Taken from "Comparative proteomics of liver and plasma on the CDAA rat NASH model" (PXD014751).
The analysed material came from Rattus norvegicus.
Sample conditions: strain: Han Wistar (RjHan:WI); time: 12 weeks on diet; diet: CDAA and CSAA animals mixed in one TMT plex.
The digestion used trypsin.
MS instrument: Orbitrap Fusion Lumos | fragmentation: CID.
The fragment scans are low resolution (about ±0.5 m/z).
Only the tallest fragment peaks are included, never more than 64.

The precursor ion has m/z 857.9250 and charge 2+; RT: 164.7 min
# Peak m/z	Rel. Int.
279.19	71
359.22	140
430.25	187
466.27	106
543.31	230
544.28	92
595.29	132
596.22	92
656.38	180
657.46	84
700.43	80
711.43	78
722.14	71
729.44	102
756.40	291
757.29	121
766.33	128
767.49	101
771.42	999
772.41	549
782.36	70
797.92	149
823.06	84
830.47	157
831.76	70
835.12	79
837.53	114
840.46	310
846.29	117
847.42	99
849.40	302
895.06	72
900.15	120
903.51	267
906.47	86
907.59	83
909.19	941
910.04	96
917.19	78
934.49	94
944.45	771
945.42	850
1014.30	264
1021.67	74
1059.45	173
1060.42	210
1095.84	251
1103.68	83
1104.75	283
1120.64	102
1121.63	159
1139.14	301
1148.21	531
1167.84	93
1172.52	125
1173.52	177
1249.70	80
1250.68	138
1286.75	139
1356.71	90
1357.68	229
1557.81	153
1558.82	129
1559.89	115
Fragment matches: 359.22 [b1]; 430.25 [b2]; 466.27 [y4]; 543.31 [b3]; 544.28 [b3+i]; 595.29 [y5]; 656.38 [b4]; 657.46 [b4+i]; 771.42 [b5]; 772.41 [b5+i]; 849.40 [parent-H2O^2]; 906.47 [a6]; 934.49 [b6]; 944.45 [y8]; 1059.45 [y9]; 1120.64 [b8]; 1172.52 [y10]; 1249.70 [b9]; 1356.71 [y12]
Assignment: [TMT6plex]-EALIDYGEEFSGR - 0.99
Backbone bonds with an ion: 8 of 12 | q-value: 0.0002 | From protein: Cytochrome P450 2C12, female-specific (Cyp2c12, P11510) | Position in protein: 85-97 | Residues the ladder does not order: G7-E8, F10-R13